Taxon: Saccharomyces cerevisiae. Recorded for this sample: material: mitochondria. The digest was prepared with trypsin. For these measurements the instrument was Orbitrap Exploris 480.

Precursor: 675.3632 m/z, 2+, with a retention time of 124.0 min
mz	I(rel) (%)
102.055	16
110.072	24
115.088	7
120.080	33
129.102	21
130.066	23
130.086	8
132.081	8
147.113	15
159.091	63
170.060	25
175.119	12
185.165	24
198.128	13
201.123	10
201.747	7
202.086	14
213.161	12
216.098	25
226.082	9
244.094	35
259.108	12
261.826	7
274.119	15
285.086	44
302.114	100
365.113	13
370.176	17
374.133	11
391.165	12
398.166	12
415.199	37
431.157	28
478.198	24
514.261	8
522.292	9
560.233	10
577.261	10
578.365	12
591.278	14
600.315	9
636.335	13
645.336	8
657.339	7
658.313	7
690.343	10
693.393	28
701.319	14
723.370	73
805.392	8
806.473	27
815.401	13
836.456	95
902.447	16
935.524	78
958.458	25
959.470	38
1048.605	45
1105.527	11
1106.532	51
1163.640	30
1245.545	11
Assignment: WDIVLSNM[Dioxidation]LVK
Probability: 85%
Modifications: dioxidation on M8 | Formula: C61H100N14O18S | Theoretical neutral mass: 1348.7061 Da | Precursor mass error: +4.3 ppm | Intensity explained: 50% | Bond coverage: 8 of 10 | From protein: MICOS complex subunit MIC10 (MIC10, Q96VH5) | Organism: Saccharomyces cerevisiae | Measured neutral mass: 1348.712 Da | Residues the ladder does not order: M8-V10
Ion assignments:
- y1-18, 129.102
- y1-17, 130.086
- y1, 147.113
- immonium W, 159.091
- internal IV-28, 185.165
- internal LS, 201.123
- internal IV, 213.161
- a2, 274.119
- b2, 302.114
- internal SNM[Dioxidation], 365.113
- internal NM[Dioxidation]L, 391.165
- b3, 415.199
- internal LSNM[Dioxidation], 478.198
- b4, 514.261
- y4, 522.292
- y5, 636.335
- y6, 723.370
- y7, 836.456
- y8, 935.524
- y9, 1048.605
- y10, 1163.640